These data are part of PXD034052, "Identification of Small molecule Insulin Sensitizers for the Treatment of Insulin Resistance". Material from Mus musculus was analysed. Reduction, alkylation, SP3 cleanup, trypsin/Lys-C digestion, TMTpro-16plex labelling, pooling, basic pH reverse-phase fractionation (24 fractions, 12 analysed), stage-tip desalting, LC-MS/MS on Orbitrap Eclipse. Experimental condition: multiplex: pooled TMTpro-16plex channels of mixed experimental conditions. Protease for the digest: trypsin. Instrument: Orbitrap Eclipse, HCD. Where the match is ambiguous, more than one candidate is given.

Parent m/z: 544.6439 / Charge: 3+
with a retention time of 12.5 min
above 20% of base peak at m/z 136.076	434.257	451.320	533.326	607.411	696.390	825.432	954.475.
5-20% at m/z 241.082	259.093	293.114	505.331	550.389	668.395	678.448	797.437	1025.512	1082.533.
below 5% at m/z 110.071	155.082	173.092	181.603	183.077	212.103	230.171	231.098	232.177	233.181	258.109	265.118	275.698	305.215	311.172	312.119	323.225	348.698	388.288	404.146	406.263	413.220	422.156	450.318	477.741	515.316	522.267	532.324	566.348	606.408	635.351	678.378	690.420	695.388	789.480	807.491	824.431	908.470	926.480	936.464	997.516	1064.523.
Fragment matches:
m/z 136.076: imm. Y
m/z 231.098: int EE-CO
m/z 241.082: int EE-H2O
m/z 258.109: int EAG
m/z 259.093: int EE
m/z 265.118: int YE-CO
m/z 275.698: y2++
m/z 293.114: int YE
m/z 305.215: intact tag
m/z 404.146: int YEE-H2O
m/z 406.263: a1
m/z 422.156: int YEE
m/z 434.257: b1
m/z 451.320: y1
m/z 505.331: a2
m/z 515.316: b2-H2O
m/z 533.326: b2
m/z 550.389: y2
m/z 607.411: y3
m/z 668.395: a3
m/z 678.378: b3-H2O
m/z 678.448: y4
m/z 696.390: b3
m/z 789.480: y5-H2O
m/z 797.437: a4
m/z 807.491: y5
m/z 825.432: b4
m/z 926.480: a5
m/z 936.464: b5-H2O
m/z 954.475: b5
m/z 997.516: a6
m/z 1025.512: b6
m/z 1064.523: b7-H2O
m/z 1082.533: b7
Best hit: (tmtpro)-EVYEEAGVK(tmtpro)
Confidence: 0.99
Modifications: a TMTpro tag on the N-terminus and a TMTpro tag on K9
Molecular formula: C61[13C]14H120N12[15N]4O23
Theoretical neutral mass: 1630.9063 Da
Backbone bonds with an ion: 8 of 8
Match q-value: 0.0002
Precursor neutral mass: 1630.910 Da